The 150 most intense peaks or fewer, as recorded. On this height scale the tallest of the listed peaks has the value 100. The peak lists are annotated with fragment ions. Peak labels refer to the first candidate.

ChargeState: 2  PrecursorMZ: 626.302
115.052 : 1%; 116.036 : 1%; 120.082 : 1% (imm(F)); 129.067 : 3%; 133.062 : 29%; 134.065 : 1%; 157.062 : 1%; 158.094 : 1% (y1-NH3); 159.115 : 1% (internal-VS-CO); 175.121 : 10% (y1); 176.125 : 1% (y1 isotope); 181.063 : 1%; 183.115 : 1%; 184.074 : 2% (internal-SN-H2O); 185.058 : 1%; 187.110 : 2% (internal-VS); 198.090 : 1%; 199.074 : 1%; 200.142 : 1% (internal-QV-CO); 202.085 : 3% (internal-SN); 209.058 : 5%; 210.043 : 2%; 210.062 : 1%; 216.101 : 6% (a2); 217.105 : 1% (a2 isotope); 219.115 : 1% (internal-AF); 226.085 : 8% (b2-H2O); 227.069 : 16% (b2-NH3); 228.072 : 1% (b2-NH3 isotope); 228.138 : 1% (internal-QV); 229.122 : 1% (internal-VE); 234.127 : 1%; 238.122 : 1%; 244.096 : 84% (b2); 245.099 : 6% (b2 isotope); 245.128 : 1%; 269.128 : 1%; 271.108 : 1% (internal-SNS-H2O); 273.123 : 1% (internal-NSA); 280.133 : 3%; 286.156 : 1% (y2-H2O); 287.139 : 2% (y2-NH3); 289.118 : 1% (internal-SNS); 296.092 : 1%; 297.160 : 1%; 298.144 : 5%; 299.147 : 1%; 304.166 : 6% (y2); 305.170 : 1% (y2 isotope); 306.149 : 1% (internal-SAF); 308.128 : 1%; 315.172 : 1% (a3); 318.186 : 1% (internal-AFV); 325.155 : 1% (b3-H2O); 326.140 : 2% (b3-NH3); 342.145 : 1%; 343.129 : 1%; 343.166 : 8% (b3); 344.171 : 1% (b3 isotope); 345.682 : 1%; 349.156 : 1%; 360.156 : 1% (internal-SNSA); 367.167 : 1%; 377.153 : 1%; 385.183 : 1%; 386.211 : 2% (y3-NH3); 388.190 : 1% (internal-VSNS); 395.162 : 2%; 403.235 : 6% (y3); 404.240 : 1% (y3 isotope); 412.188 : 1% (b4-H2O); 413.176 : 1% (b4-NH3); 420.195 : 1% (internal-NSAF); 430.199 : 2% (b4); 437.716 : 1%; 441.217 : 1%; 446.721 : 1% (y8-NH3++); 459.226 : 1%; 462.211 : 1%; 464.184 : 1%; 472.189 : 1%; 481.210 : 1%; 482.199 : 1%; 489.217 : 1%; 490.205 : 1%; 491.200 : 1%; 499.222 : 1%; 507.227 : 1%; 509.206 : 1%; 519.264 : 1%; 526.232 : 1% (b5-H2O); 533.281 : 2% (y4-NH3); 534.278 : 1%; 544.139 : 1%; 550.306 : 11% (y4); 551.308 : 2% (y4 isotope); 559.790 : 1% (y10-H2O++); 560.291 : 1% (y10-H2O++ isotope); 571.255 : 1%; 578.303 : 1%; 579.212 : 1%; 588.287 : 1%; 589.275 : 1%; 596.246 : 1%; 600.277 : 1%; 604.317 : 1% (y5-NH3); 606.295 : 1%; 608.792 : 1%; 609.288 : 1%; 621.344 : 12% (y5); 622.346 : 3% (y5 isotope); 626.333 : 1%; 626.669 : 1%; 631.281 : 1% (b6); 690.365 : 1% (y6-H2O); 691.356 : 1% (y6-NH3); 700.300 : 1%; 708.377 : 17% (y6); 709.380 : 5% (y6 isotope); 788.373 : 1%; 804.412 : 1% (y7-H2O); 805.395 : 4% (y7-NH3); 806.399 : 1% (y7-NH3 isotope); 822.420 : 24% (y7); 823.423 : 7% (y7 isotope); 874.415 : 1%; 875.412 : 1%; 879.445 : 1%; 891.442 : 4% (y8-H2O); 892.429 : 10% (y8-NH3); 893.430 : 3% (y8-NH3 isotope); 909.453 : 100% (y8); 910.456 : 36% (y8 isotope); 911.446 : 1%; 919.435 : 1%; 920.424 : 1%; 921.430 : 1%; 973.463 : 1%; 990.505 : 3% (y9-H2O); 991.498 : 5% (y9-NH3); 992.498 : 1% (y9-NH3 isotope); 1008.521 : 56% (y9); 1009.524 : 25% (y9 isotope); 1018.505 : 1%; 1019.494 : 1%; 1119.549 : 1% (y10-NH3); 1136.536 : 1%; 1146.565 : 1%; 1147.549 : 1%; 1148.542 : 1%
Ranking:
- DQVSNSAFVER [99%]
Mods: none
Formula: C52H82N16O20
Calculated mass: 1250.5891 Da
Explained intensity: 85%
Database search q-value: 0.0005
Measured neutral mass: 1250.589 Da
Residues whose order the peaks leave open: D1-Q2

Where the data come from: Sampled organism(s): Drosophila melanogaster. Conditions of this sample: strain: Schneider 2 (S2) cells; material: cultured cells; medium: Sf-900II serum-free medium. Digest: trypsin.